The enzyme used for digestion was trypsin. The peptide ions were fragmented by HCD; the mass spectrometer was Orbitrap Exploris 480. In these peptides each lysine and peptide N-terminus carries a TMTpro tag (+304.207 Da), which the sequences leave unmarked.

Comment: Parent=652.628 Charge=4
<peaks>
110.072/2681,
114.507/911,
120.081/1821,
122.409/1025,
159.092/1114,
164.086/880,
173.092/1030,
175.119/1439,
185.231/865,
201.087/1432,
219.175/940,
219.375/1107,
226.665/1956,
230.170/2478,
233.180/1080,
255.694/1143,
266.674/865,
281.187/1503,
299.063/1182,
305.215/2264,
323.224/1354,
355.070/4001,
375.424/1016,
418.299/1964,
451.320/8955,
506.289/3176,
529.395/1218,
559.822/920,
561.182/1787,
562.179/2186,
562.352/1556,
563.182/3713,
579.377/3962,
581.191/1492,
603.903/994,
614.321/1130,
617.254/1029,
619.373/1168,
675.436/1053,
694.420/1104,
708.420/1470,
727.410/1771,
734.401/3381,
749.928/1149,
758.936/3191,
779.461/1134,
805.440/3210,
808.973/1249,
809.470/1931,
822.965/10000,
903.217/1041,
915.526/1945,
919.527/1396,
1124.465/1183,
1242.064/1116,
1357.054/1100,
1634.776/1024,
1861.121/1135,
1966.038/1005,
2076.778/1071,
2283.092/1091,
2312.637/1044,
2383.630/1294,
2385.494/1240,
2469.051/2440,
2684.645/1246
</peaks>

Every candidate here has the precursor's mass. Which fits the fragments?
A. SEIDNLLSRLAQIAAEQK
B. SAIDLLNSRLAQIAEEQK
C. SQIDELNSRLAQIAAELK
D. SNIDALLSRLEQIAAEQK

The answer is D. Matched ions (b and y): 6 for A, 4 for B, 2 for C and 11 for D.

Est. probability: 0.99
Peaks accounted for: 451.32 y1, 579.38 y2, 708.42 y3, 779.46 y4, 506.29 b2, 619.37 b3, 734.40 b4, 805.44 b5, 694.42 b10^2, 758.94 b11^2, 822.97 b12^2, 562.35 y2-17, 749.93 b11-18^2, 305.22 cleaved tag